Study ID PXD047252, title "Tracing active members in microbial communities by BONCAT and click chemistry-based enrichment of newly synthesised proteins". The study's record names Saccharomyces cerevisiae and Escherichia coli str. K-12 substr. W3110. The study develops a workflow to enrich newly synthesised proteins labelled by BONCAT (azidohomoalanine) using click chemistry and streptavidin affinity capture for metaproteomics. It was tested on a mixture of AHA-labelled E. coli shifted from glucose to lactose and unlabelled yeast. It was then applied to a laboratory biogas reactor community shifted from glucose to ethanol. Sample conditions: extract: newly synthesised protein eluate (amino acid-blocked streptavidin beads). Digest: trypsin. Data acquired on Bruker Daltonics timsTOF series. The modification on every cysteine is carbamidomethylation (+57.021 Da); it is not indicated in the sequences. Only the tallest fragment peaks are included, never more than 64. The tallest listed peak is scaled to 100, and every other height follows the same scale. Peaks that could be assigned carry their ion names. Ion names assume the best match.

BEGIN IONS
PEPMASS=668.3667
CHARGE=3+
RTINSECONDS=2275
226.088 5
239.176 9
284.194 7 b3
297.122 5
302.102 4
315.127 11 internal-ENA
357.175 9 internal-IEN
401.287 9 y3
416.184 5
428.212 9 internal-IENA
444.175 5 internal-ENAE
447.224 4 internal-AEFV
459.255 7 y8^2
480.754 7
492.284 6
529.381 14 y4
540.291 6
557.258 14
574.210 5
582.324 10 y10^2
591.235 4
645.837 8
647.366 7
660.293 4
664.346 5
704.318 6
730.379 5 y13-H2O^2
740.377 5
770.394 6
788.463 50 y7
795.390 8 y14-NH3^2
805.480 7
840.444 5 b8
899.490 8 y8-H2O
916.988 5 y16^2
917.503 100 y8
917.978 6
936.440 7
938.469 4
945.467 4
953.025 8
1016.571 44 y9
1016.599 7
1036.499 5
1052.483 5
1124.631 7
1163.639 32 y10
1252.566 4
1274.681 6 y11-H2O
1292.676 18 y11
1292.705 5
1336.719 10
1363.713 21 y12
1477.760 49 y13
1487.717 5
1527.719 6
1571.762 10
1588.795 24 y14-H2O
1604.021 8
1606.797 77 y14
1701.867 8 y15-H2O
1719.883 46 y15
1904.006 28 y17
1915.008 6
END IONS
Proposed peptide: VALIENAEFVEGSDKLLR
Confidence in the match: high, 99%
Modified residues: none; Molecular formula: C89H147N23O29; Error: +2.4 ppm; Bonds covered: 13 of 17; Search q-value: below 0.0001; Protein match: Methionine--tRNA ligase (metG, Q8X7E7); Residues whose order the peaks leave open: G12-D14, L16-R18